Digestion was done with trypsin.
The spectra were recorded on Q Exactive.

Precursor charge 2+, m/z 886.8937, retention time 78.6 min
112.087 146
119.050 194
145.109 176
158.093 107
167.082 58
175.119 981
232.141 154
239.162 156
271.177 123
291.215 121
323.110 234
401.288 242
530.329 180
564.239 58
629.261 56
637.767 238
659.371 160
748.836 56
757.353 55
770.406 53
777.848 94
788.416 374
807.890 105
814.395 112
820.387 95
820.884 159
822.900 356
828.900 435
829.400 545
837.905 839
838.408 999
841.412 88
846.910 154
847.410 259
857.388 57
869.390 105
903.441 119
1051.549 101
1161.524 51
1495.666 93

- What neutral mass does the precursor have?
  1771.773 Da = 2 × (m/z − 1.00728).

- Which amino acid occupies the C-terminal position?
  R, arginine.

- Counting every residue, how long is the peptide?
  13 residues in total.

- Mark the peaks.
  y1 +R 175.119
y3 +LL 401.288
y4 +E 530.329
y5 +E 659.371
y6 +E 788.416
y7 +D 903.441
y9 +EE 1161.524
b1 +(itraq4)-S 232.141
y1-NH3 158.093
y2-NH3 271.177
y6-H2O 770.406
b10-H3PO4++ 637.767
prec-H3PO4++ 837.905
imm. R-NH3 112.087
whole tag 145.109
prec-H3PO4++ M+1 838.408

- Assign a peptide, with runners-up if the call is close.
  (itraq4)-SS(ph)GREEDEEELLR (95%)

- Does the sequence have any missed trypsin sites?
  Cleavage was missed after R4, for a total of 1.

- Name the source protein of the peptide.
  Actin-binding LIM protein 1 (Ablim1, Q8K4G5), residues 670 to 682.

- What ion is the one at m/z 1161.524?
  Ion: y9. m/z: 1161.524. Corresponds to the last 9 residues (EEDEEELLR), charge 1+.

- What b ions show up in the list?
  b1.